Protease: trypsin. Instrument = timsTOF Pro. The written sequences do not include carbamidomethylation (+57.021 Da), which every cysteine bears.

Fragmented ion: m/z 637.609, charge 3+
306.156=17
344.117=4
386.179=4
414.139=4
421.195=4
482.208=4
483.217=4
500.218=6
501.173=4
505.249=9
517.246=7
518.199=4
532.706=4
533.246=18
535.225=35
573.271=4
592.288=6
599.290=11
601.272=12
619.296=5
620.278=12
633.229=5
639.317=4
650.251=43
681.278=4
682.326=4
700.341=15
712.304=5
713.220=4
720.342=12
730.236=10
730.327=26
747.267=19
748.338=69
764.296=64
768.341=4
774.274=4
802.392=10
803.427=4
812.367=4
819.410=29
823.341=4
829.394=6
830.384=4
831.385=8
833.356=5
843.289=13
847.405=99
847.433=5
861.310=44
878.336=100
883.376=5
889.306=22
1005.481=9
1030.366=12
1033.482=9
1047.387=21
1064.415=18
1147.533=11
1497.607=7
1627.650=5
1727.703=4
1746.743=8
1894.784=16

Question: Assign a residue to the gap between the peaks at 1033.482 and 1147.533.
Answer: The interval measures 114.051 and matches asparagine (N), residue mass 114.043.

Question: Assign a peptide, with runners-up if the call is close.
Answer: FTFHSQVWNNDNDMR, probability 99%

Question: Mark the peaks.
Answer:
878.336 y7
847.405 b7
748.338 b6
764.296 y6
861.310 y7-NH3
650.251 y5
535.225 y4
819.410 a7
730.327 b6-H2O
1047.387 y8-NH3
747.267 y6-NH3
533.246 b4
1064.415 y8
306.156 y2
720.342 a6
620.278 b5
1147.533 b9
505.249 a4
1005.481 a8
1033.482 b8
1497.607 y12-H2O
517.246 b8++
500.218 int FHSQ
592.288 a5
829.394 b7-H2O
633.229 y5-NH3
532.706 y8++
830.384 b7-NH3
823.341 y13-NH3++
344.117 int NND
518.199 y4-NH3
681.278 y11-NH3++
386.179 int TFH

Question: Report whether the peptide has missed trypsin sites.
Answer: No missed cleavages.

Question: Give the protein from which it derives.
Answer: Prostaglandin D2 synthase b, tandem duplicate 1 (LOC116038036, A0A8C9X7M2, Sander lucioperca), residues 100 to 114.

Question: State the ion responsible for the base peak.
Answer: What appears at m/z 878.336 is y7, namely the last 7 residues (NNDNDMR), charge 1+.